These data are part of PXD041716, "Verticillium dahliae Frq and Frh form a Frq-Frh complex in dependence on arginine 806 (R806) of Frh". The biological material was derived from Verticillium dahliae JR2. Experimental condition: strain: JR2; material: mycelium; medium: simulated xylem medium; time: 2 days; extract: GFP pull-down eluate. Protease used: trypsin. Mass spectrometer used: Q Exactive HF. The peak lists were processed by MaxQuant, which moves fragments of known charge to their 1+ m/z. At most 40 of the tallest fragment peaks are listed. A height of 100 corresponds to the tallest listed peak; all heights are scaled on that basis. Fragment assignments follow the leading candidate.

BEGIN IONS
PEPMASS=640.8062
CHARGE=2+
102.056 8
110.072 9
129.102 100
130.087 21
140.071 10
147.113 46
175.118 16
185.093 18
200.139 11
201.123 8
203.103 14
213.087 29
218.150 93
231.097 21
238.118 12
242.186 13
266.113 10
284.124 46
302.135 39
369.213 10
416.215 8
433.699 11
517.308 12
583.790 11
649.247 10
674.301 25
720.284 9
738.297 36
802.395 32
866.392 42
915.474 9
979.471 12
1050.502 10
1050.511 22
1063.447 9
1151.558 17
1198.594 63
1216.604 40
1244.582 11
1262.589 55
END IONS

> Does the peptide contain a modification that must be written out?
Yes. To report: oxidation on M8.

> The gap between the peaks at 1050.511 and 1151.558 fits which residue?
Delta = 101.047; match: threonine (T) (residue mass 101.048).

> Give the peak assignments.
102.056 a1
129.102 y1-18
130.087 y1-17
147.113 y1
200.139 y2-18
201.123 y2-17
203.103 a2
213.087 b2-18
218.150 y2
231.097 b2
242.186 int LK
284.124 b3-18
302.135 b3
416.215 y4-64
433.699 y7^2
674.301 y6-64
720.284 y6-18
738.297 y6
802.395 y7-64
866.392 y7
915.474 y8-64
979.471 y8
1050.511 y9
1151.558 y10

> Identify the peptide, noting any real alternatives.
- ETALKEEM(ox)DAK	almost certain

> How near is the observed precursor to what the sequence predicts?
m/z (calc) = 640.8056; error = +1.0 ppm.